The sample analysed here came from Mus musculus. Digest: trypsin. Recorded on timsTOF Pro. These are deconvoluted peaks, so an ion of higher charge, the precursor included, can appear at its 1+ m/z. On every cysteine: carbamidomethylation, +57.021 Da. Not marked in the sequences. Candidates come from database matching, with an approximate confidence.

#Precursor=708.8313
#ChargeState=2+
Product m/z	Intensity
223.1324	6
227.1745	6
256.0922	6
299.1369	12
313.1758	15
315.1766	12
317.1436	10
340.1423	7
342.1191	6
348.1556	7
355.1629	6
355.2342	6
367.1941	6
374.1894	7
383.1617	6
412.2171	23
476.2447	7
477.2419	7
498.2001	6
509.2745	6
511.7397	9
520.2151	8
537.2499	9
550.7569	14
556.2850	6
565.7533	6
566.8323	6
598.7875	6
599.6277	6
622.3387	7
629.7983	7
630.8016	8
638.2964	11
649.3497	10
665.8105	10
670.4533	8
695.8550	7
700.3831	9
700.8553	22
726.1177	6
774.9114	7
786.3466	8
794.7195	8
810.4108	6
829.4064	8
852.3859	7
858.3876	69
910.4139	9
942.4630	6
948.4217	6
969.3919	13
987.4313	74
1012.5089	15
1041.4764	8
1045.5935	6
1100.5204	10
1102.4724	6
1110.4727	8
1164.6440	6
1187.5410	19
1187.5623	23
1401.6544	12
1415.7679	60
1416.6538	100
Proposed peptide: SAASIEGYYYHR (confidence 99%)
Chemical formula: C64H89N17O20; Monoisotopic mass: 1415.6470 Da; Precursor error: +0.8 ppm; Bond coverage: 6 of 11; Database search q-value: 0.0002; Protein: Glucose-induced degradation protein 4 homolog (Gid4, Q9CPY6); Position in protein: 182-193; Organism: Mus musculus; Observed mass: 1415.648 Da
Assigned peaks:
- 638.2964: y4
- 858.3876: y6
- 987.4313: y7
- 1100.5204: y8
- 550.7569: y8++
- 1187.5410: y9
- 629.7983: y10++
- 317.1436: b4
- 299.1369: b4-H2O
- 412.2171: b5-H2O
- 1416.6538: p